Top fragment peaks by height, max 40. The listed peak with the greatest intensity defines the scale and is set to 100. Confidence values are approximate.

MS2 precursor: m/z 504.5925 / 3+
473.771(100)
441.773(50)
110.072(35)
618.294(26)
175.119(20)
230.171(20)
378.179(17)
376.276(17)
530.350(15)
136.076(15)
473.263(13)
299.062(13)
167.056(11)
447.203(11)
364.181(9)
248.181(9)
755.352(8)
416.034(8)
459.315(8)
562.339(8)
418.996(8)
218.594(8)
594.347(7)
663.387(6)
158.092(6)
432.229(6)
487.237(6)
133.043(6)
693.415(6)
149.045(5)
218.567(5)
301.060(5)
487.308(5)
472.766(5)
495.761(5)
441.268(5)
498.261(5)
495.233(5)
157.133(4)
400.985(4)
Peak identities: 376.276 y(1), 594.347 y(3), 618.294 b(4), 755.352 b(5), 378.179 b(5)^2+, 495.233 b(7)^2+, 459.315 y(2)-64, 530.350 y(3)-64, 693.415 y(4)-64, 110.072 H immonium, 136.076 Y immonium, 230.171 tag ion
Match: [TMT6plex]-ESGN[Deamidated]HYAM[Oxidation]K[TMT6plex]
Confidence in the match: 0.95
PTMs: a TMT 6/10/11-plex tag on the N-terminus, deamidation on N4, oxidation on M8 and a TMT 6/10/11-plex tag on K9
Formula: C59[13C]8H104N14[15N]2O21S
Monoisotopic mass: 1510.7492 Da
Mass error: +4.3 ppm
Explained intensity: 34%
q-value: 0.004
From protein: cAMP-dependent protein kinase catalytic subunit alpha (Prkaca, P27791)
Location: 65-73
Neutral mass: 1510.756 Da

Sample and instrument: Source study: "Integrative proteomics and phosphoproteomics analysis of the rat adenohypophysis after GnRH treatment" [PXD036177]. Sample organism: Rattus norvegicus. Protease for the digest: trypsin. Data were collected with HCD fragmentation on Q Exactive HF.